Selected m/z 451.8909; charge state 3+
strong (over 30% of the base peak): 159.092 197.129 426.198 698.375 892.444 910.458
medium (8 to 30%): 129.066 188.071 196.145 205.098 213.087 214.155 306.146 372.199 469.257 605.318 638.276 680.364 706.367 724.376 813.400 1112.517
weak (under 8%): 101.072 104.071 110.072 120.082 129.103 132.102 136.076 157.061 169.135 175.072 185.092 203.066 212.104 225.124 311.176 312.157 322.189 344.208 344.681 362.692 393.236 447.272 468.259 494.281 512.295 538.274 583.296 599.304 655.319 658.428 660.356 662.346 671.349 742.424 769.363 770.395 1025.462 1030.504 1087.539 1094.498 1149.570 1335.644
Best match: QISDPDVRHTW - secure, 99%
Modifications: none
Calculated monoisotopic mass: 1352.6473 Da
Error: +2.6 ppm
Bond coverage: 7 of 10
Protein's organism: Homo sapiens
Stretches of unproven order: Q1-I2, S3-D4, R8-H9
Identified fragments: 910.458 (y7), 698.375 (y5), 892.444 (y7-H2O), 426.198 (b4-H2O), 159.092 (imm. W), 680.364 (y5-H2O), 1112.517 (y9), 214.155 (a2), 306.146 (y2), 813.400 (y6), 205.098 (y1), 706.367 (PDVRHT internal), 638.276 (b6-H2O), 213.087 (DP internal), 605.318 (PDVRH internal), 1094.498 (y9-H2O), 599.304 (y4), 203.066 (SD internal), 1149.570 (b10), 110.072 (imm. H), 175.072 (SD-CO internal), 225.124 (b2-NH3), 468.259 (PDVR internal), 393.236 (VRH internal), 1030.504 (b9-H2O), 494.281 (VRHT internal), 311.176 (b3-H2O), 101.072 (a1), 185.092 (DP-CO internal), 312.157 (b3-NH3)

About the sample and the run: The sample derives from Homo sapiens. Conditions of this sample: extract: MHC class I immunoprecipitated peptides. These are peptides measured without any protease digest. Which instrument? orbitrap.